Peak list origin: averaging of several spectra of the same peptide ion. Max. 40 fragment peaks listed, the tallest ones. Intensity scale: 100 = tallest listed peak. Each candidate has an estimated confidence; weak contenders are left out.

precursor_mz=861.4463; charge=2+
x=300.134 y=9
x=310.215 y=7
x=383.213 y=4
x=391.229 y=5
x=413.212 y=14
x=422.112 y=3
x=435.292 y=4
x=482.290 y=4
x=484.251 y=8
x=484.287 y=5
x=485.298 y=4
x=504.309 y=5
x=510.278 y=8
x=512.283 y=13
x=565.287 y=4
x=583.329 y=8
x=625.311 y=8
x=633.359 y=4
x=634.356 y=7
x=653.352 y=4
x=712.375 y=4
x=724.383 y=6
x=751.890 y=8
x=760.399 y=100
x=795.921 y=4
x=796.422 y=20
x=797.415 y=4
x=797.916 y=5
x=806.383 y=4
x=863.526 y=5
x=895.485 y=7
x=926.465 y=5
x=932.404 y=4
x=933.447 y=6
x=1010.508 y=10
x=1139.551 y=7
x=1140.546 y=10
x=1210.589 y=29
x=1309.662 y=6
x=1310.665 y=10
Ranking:
* MAPLVAEDVYEIIMK	confident, 99%
Modifications: none | Formula: C78H128N16O23S2 | Bonds covered: 12 of 14
What each peak is: {"391.229": "y(3)", "504.309": "y(4)", "633.359": "y(5)", "796.422": "y(6)", "895.485": "y(7)", "1010.508": "y(8)", "1139.551": "y(9)", "1210.589": "y(10)", "1309.662": "y(11)", "760.399": "y(13)^2", "795.921": "y(14)^2", "300.134": "b(3)", "413.212": "b(4)", "512.283": "b(5)", "583.329": "b(6)", "712.375": "b(7)", "926.465": "b(9)", "751.890": "y(13)-NH3^2", "484.287": "a(5)", "310.215": "internal-PLV", "625.311": "internal-PLVAED", "797.415": "y(6)+i", "1140.546": "y(9)+i"}

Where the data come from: Origin (species): Zea mays. How were the ions fragmented? By CID.